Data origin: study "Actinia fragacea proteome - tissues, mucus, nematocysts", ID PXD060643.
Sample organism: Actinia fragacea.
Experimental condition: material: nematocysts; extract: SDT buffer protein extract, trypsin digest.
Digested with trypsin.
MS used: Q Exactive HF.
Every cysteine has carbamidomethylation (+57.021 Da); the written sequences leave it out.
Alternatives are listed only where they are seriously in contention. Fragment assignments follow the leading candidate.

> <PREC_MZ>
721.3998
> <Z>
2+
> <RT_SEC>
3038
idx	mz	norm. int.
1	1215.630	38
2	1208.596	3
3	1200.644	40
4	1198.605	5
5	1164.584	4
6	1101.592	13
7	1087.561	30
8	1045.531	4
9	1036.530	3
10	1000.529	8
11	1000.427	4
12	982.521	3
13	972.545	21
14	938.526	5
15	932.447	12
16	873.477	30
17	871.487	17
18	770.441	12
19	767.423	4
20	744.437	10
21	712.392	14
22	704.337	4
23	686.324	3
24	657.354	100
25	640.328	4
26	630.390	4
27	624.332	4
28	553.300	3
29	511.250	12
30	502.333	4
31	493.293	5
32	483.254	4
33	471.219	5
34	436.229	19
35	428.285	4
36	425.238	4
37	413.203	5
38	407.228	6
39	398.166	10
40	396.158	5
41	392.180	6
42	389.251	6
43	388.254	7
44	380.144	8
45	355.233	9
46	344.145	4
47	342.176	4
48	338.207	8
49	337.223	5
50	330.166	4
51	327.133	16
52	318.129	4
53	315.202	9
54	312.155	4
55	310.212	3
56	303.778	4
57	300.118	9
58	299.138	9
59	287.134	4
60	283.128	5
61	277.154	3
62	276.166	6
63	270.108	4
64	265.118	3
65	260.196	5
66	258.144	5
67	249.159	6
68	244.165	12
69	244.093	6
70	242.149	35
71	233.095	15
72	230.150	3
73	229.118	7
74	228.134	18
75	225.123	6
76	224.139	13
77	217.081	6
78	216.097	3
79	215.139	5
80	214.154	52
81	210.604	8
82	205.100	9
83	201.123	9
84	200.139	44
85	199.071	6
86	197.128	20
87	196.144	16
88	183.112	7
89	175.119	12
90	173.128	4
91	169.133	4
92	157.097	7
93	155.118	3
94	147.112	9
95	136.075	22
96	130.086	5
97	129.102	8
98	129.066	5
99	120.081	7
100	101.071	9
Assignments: 147.112 [y1+]; 260.196 [y2+]; 388.254 [y3+]; 657.354 [y6+]; 770.441 [y7+]; 871.487 [y8+]; 1000.529 [y9+]; 1087.561 [y10+]; 1200.644 [y11+]; 242.149 [b2+]; 355.233 [b3+]; 129.102 [y1-H2O+]; 130.086 [y1-NH3+]; 640.328 [y6-NH3+]; 982.521 [y9-H2O+]; 224.139 [b2-H2O+]; 225.123 [b2-NH3+]; 337.223 [b3-H2O+]; 338.207 [b3-NH3+]; 425.238 [b4-NH3+]; 553.300 [b5-H2O+]; 767.423 [b7-H2O+]; 1036.530 [b10-H2O+]; 1164.584 [b11-H2O+]; 101.071 [a1+]; 214.154 [a2+]; 712.392 [prec-H2O++]; 270.108 [internal-PGD]; 300.118 [internal-SET-H2O]; 312.155 [internal-LSE-H2O]; 318.129 [internal-SET]; 330.166 [internal-LSE]; 398.166 [internal-PGDQ]; 511.250 [internal-PGDQL]
Shortlist:
  QILSETLPGDQLK (confidence 99%)
Modifications: none
Elemental formula: C63H108N16O22
Theoretical neutral mass: 1440.7824 Da
Share of listed intensity explained: 45%
From protein: Dedicator of cytokinesis protein 1-like (LOC116287091, A0A6P8H1P1)
Location: 126-138
Likely interfering peptide: NINEVENQILTR, 2+, precursor 721.88. Ions: 175.119 [y1+]; 228.134 [b2+]; 276.166 [y2+]; 342.176 [b3+]; 389.251 [y3+]; 471.219 [b4+]; 502.333 [y4+]; 630.390 [y5+]; 744.437 [y6+]; 873.477 [y7+]; 972.545 [y8+]; 1101.592 [y9+]; 1215.630 [y10+]